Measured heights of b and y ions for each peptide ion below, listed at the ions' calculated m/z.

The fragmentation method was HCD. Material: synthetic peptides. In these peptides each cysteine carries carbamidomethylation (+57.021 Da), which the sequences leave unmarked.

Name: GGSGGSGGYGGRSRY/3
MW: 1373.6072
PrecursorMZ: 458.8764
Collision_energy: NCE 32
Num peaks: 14
115.05 80 b2
182.08 40 y1
202.08 110 b3
259.10 20 b4
316.13 10 b5
348.18 30 y6++
425.21 20 y3
429.71 30 y7++
458.23 100 y8++
486.74 430 y9++
530.25 579 y10++
558.76 889 y11++
587.27 999 y12++
630.79 230 y13++

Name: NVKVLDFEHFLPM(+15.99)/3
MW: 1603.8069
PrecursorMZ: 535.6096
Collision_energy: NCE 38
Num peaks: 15
166.05 519 y1
214.12 160 b2
263.11 999 y2
342.21 40 b3
376.19 20 y3
441.28 140 b4
541.79 809 b9++
554.37 40 b5
615.32 210 b10++
669.39 100 b6
671.86 40 b11++
789.36 120 y6
816.46 30 b7
945.50 250 b8
1082.56 40 b9

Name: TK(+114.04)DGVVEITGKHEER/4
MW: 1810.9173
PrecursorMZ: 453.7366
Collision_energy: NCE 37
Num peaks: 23
175.12 280 y1
285.64 200 y4++
304.16 370 y2
308.16 30 b5++
344.19 70 b2
349.68 80 y5++
378.19 270 y6++
428.72 639 y7++
433.20 280 y3
459.22 90 b3
485.26 250 y8++
516.24 80 b4
549.78 200 y9++
570.26 999 y4
599.31 70 y10++
615.31 440 b5
698.36 130 y5
714.38 90 b6
755.38 460 y6
843.42 30 b7
856.43 629 y7
969.51 70 y8
1098.55 20 y9

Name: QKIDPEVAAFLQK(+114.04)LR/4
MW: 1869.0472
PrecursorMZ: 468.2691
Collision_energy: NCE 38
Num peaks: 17
175.12 250 y1
288.20 280 y2
354.21 30 y8+++
370.24 60 b3
405.72 50 b7++
441.24 40 b8++
459.78 30 y6++
485.27 100 b4
495.30 50 y7++
530.34 609 y3
658.40 999 y4
711.37 200 b6
771.48 569 y5
918.55 210 y6
952.51 30 b9
989.59 150 y7
1060.63 70 y8

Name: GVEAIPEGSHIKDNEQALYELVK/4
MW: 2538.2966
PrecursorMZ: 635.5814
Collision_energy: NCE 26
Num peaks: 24
147.11 20 y1
157.10 230 b2
246.18 10 y2
286.14 70 b3
357.18 60 b4
359.27 10 y3
470.26 20 b5
615.32 20 y16+++
651.37 40 y5
658.34 10 y17+++
684.67 30 b19+++
690.69 999 y18+++
725.38 10 y12++
728.38 140 y19+++
752.06 50 y20+++
764.46 30 y6
765.38 30 b21+++
795.08 110 y21+++
835.49 40 y7
922.48 40 y16++
963.55 20 y8
987.00 20 y17++
1035.53 340 y18++
1092.59 10 y9